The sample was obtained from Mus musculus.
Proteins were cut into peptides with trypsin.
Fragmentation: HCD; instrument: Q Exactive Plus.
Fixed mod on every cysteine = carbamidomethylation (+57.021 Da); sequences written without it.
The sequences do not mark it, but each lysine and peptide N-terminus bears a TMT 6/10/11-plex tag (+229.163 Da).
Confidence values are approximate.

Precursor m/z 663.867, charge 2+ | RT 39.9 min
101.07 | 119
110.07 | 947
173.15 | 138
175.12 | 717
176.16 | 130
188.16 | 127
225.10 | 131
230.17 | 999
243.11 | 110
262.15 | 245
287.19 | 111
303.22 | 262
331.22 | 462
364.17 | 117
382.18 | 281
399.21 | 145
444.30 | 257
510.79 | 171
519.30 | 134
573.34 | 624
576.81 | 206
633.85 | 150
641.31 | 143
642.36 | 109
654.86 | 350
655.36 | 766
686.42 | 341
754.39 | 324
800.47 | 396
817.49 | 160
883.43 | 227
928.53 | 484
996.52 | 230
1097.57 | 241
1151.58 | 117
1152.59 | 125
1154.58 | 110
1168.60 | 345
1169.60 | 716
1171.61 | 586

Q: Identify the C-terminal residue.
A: Arginine (R).

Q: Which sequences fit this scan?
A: TLELNQHSR (confidence 99%)

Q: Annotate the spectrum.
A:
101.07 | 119 Q immonium
110.07 | 947 H immonium
173.15 | 138 unassigned
175.12 | 717 y(1)
176.16 | 130 unassigned
188.16 | 127 unassigned
225.10 | 131 internal-HS
230.17 | 999 intact tag
243.11 | 110 internal-NQ
262.15 | 245 y(2)
287.19 | 111 unassigned
303.22 | 262 a(1)
331.22 | 462 b(1)
364.17 | 117 unassigned
382.18 | 281 y(3)-NH3
399.21 | 145 y(3)
444.30 | 257 b(2)
510.79 | 171 unassigned
519.30 | 134 unassigned
573.34 | 624 b(3)
576.81 | 206 b(8)++
633.85 | 150 unassigned
641.31 | 143 y(5)
642.36 | 109 unassigned
654.86 | 350 parent-H2O++
655.36 | 766 parent-NH3++
686.42 | 341 b(4)
754.39 | 324 y(6)
800.47 | 396 b(5)
817.49 | 160 unassigned
883.43 | 227 y(7)
928.53 | 484 b(6)
996.52 | 230 y(8)
1097.57 | 241 unassigned
1151.58 | 117 unassigned
1152.59 | 125 unassigned
1154.58 | 110 unassigned
1168.60 | 345 unassigned
1169.60 | 716 unassigned
1171.61 | 586 unassigned

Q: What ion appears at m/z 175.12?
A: The peak at m/z 175.12 belongs to y(1), i.e. the last residue (R), charge 1+.